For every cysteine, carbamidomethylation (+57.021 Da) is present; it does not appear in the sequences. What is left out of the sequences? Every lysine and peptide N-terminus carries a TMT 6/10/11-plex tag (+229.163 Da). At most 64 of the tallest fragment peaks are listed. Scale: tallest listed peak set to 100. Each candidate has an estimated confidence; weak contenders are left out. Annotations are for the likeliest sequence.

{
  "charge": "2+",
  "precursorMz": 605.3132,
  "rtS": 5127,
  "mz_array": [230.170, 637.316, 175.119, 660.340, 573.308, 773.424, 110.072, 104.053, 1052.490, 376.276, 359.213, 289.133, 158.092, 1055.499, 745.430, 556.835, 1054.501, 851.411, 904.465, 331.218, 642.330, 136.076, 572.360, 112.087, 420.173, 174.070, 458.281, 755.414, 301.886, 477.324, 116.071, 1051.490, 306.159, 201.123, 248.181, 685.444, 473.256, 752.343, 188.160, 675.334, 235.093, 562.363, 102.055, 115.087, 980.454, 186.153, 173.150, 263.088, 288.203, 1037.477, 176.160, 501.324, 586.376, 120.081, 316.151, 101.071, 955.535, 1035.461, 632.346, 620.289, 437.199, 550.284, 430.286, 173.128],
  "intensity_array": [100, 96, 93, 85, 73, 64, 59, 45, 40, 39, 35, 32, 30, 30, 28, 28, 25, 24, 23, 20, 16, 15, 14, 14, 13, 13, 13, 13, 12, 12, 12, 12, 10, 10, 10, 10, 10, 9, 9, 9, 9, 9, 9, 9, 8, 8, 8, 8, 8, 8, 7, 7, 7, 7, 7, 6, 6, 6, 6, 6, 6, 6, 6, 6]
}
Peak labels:
| m/z | ion |
|---|---|
| 230.170 | intact tag |
| 637.316 | y5 |
| 175.119 | y1 |
| 660.340 | b4 |
| 573.308 | b3 |
| 773.424 | b5 |
| 104.053 | imm M |
| 359.213 | b1 |
| 289.133 | y2-17 |
| 158.092 | y1-17 |
| 745.430 | a5 |
| 851.411 | y7 |
| 904.465 | b6 |
| 331.218 | a1 |
| 642.330 | b4-18 |
| 112.087 | imm R-17 |
| 420.173 | y3-17 |
| 458.281 | b2 |
| 755.414 | b5-18 |
| 306.159 | y2 |
| 201.123 | SL internal |
| 752.343 | y6 |
| 235.093 | MM-28 internal |
| 102.055 | imm E |
| 263.088 | MM internal |
| 316.151 | DSL internal |
| 632.346 | a4 |
| 620.289 | y5-17 |
| 437.199 | y3 |
| 550.284 | y4 |
| 430.286 | a2 |
| 173.128 | SL-28 internal |
Top candidate: EVDSLMMR
Chance of being right: 99%
Formula: C47[13C]4H89N12[15N]O16S2; Mass error: +1.8 ppm; Intensity explained: 66%; Bonds covered: 7 of 7; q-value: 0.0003; Species: Mus musculus; Measured neutral mass: 1208.612 Da; Order not fixed by the main ion series: none

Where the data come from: Sample species: Mus musculus. The proteins were cleaved with trypsin. Instrument = Q Exactive HF; fragmentation = HCD.